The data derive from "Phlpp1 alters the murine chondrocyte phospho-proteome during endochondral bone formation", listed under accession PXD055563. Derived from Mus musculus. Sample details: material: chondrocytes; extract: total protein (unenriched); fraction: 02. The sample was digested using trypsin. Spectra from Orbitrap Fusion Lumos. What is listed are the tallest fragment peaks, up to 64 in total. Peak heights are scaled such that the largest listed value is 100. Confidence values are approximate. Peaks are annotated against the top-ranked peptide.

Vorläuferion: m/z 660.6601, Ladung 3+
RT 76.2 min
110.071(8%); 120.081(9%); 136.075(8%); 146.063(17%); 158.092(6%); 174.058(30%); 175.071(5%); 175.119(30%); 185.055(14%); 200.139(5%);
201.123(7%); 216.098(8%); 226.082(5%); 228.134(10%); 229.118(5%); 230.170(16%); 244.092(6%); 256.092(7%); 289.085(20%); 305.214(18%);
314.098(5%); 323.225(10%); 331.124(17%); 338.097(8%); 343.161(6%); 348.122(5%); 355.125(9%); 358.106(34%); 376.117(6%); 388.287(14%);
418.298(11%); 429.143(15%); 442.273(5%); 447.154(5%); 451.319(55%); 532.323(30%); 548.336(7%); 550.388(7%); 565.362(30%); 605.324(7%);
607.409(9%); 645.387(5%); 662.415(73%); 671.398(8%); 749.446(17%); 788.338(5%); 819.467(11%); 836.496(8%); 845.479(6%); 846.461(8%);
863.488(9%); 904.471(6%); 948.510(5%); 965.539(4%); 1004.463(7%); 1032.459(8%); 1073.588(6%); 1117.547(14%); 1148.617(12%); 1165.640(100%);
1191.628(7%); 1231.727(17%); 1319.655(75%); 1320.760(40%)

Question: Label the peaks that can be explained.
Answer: 451.319 [y_1], 565.362 [y_2], 662.415 [y_3], 749.446 [y_4], 863.488 [y_5], 174.058 [b_1], 289.085 [b_2], 376.117 [b_3], 447.154 [b_4], 548.336 [y_2-NH3], 645.387 [y_3-NH3], 845.479 [y_5-H2O], 1073.588 [y_7-NH3], 358.106 [b_3-H2O], 429.143 [b_4-H2O], 146.063 [a_1], 348.122 [a_3], 331.124 [int. SQD], 343.161 [int. DIN], 305.214 [intact tag]

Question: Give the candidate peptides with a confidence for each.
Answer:
#1 [Acetyl]-MDSASQDINLNSPNK[TMTpro], high

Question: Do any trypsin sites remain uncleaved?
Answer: There are none.

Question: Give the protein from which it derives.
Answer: Tumor protein D54 (Tpd52l2, Q9CYZ2), residues 1 to 15.

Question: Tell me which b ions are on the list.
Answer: b1, b2, b3 and b4.